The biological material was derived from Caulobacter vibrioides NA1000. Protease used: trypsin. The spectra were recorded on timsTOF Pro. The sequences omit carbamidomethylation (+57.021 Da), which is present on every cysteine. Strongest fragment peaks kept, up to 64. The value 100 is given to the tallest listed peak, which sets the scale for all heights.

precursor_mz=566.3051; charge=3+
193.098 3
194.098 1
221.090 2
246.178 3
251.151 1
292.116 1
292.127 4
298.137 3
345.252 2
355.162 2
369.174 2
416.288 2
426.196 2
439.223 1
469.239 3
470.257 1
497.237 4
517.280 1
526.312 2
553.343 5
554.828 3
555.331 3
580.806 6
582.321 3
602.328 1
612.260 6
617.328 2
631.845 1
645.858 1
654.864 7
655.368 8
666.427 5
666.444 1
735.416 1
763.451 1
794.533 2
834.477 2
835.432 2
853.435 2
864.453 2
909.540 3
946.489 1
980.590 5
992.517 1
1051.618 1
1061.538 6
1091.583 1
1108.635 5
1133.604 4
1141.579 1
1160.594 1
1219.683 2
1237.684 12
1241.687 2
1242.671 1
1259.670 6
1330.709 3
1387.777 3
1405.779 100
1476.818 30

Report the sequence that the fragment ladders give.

Taking the precursor at m/z 566.3051 with its charge of 3+, we get a neutral mass of 1695.893 Da.

The y series goes from the C-terminus, and its starting value is water plus a proton (19.018):
y2 246.178: +227.160 = maybe K + V; order not shown
y3 345.252: +99.074 = V
y4 416.288: +71.036 = A
y5 553.343: +137.055 = H
y6 666.427: +113.084 = L/I
y7 794.533: +128.106 = K
y8 909.540: +115.007 = D
y9 980.590: +71.050 = A
y10 1051.618: +71.028 = A
y11 1108.635: +57.017 = G
y12 1237.684: +129.049 = E
y14 1405.779: +168.095 = maybe A + P; order not shown
y15 1476.818: +71.039 = A
Delta (MH+ - last y): 220.08 = maybe G + Y; order not shown

b-ion ladder, read starting at the N-terminus, from a single proton (1.007):
b2 221.090: +220.083 = maybe G + Y; order not shown
b3 292.127: +71.037 = A

Sequence with mass gaps: [220.083 Da]A[168.095 Da]EGAADKLHAV[227.160 Da]. L = Leu or Ile.

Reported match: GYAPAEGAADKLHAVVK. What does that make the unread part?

GY weighs 220.085, for the gap of 220.083.
PA weighs 168.090, for the gap of 168.095.
VK weighs 227.163, for the gap of 227.160.
The whole peptide comes to 1695.894 Da, against 1695.893 measured.

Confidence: 99%
Ion assignments:
y14: 1405.78
y15: 1476.82
y12: 1237.68
y13++ isotope: 655.37
y13++: 654.86
y6: 666.43
y11: 1108.64
y9: 980.59
y5: 553.34
internal PAEGAA: 497.24
b3: 292.13
y11++ isotope: 555.33
y11++: 554.83
y14-H2O: 1387.78
y8: 909.54
y2: 246.18
a2: 193.10
internal PAE: 298.14
y12-H2O: 1219.68
y4: 416.29
y7: 794.53
internal PAEG: 355.16
internal PAEGA: 426.20
y10++: 526.31
b2: 221.09
y3: 345.25
internal APAE: 369.17
y10: 1051.62
internal LH: 251.15
y13-H2O++: 645.86